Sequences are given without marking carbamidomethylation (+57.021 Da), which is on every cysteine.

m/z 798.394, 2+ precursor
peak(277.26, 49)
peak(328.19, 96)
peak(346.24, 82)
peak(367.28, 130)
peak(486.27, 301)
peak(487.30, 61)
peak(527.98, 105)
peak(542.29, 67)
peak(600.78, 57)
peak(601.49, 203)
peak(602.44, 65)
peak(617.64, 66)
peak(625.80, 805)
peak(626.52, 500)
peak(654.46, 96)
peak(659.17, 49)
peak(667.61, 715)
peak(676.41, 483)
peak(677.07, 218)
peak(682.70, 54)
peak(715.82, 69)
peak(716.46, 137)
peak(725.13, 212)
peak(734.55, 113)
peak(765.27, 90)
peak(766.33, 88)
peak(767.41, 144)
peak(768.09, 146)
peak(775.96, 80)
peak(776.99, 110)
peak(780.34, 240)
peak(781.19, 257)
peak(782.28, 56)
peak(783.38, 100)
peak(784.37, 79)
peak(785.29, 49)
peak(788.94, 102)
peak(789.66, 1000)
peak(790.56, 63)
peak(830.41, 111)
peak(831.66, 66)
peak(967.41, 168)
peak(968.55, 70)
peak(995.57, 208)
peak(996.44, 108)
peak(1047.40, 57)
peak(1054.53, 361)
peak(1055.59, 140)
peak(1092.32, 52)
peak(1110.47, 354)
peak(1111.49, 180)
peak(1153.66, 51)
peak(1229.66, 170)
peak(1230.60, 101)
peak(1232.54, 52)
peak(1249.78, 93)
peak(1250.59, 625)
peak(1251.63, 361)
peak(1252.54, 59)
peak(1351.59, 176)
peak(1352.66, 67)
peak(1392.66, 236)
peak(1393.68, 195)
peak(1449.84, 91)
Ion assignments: 328.19 b3-H2O, 346.24 b3, 486.27 y4, 487.30 y4 M+1, 527.98 y9(2+), 542.29 b5, 625.80 y11(2+), 676.41 y12(2+), 715.82 y13-H2O(2+), 716.46 y6, 725.13 y13(2+), 789.66 prec-H2O(2+), 830.41 y7, 967.41 y8, 968.55 y8 M+1, 995.57 b9, 996.44 b9 M+1, 1054.53 y9, 1055.59 y9 M+1, 1092.32 b10-H2O, 1110.47 b10, 1111.49 b10 M+1, 1153.66 y10, 1232.54 y11-H2O, 1250.59 y11, 1251.63 y11 M+1, 1351.59 y12, 1352.66 y12 M+1
ID: FPTPVSHNDDLYGK(+6) - near certain, 99%
Modifications: a heavy SILAC label on K14
Formula: C66[13C]6H104N18O23
Monoisotopic mass: 1594.7723 Da
Share of listed intensity explained: 57%
From protein: Large ribosomal subunit protein uL1A (RPL1A, P0CX43)
Protein positions: 134-147
Taxon: Saccharomyces cerevisiae
Observed mass: 1594.773 Da
Order not fixed by the main ion series: L11-K14

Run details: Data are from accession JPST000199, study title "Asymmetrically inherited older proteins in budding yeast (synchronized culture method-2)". The sample was taken from Saccharomyces cerevisiae. Proteolysis: trypsin. Measured on LTQ Orbitrap. Low-resolution MS/MS; allow 0.5 m/z on fragment masses.